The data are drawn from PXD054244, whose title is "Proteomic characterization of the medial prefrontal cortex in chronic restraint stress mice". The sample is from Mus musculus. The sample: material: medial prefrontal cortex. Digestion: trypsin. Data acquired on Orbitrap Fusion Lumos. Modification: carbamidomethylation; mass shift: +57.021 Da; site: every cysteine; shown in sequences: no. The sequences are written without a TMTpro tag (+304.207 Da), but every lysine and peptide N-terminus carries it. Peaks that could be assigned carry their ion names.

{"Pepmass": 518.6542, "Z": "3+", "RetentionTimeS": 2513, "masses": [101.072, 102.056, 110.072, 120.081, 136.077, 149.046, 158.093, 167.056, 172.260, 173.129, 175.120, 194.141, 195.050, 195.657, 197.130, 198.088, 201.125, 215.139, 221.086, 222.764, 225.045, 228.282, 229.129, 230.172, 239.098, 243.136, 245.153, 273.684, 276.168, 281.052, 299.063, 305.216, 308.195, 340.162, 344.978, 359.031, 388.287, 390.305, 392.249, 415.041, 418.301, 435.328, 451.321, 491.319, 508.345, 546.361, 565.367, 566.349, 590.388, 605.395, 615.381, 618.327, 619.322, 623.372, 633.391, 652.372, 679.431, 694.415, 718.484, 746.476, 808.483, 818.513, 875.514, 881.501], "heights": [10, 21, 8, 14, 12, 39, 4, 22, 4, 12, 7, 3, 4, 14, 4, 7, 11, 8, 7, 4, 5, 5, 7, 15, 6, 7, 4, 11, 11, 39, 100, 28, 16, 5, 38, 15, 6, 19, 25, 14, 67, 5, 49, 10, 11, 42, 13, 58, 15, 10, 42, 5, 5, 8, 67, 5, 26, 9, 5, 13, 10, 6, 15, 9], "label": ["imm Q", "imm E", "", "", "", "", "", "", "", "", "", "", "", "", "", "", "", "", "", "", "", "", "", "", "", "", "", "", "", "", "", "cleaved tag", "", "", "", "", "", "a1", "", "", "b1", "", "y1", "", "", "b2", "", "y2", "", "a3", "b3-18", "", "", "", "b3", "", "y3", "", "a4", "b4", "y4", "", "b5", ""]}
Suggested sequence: IQSLELDK [very high]
PTMs: only the fixed ones
Calculated mass: 1552.9322 Da
Mass error: +5.5 ppm
Bonds covered: 7 of 7
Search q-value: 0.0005
Taxon: Mus musculus
Order taken from the database: none